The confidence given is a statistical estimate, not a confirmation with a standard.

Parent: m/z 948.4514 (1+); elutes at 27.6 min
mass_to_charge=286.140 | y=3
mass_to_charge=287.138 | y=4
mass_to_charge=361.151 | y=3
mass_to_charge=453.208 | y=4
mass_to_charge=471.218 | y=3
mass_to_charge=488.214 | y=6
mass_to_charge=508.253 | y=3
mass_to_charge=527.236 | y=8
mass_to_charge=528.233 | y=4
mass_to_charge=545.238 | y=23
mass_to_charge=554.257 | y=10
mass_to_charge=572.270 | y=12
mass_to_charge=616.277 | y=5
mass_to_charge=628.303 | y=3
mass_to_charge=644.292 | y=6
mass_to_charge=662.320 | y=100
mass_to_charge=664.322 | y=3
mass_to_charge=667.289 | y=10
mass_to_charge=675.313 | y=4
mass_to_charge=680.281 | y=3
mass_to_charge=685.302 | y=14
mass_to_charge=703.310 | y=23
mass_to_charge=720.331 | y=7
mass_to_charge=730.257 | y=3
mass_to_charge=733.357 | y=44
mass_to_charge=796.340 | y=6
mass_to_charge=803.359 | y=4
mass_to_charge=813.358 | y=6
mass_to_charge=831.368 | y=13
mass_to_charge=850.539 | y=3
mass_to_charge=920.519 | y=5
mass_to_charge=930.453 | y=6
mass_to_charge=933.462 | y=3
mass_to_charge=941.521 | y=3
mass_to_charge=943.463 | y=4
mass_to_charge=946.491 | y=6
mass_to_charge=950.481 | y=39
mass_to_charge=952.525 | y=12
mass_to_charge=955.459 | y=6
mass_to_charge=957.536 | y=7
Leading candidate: SQAPSTMQV
Confidence: 99%
Other contenders: nothing close
Elemental formula: C38H65N11O15S; Mass error: +6.2 ppm; Cleavages seen: 6 of 8; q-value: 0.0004; Source protein: Serum response factor (SRF, P11831); Protein positions: 435-443; Organism: Homo sapiens; Precursor neutral mass: 947.444 Da; Order not fixed by the main ion series: S1-Q2, P4-S5
What each peak is:
ion	m/z
y6	662.320
y7	733.357
internal PSTMQ	545.238
b7	703.310
b7-H2O	685.302
b8	831.368
b6	572.270
b6-H2O	554.257
b8-H2O	813.358
b3	287.138
a7	675.313
b5-H2O	453.208
b5	471.218
internal PST	286.140
internal TMQ	361.151

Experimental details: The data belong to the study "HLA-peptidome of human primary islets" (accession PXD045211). This sample is of Homo sapiens origin. Conditions of this sample: material: pancreatic islets; clinical group: non-diabetic donor; treatment: none (untreated); extract: HLA class I-bound peptides (W6/32 immunoprecipitation). Protease digestion: not performed. MS instrument: timsTOF SCP.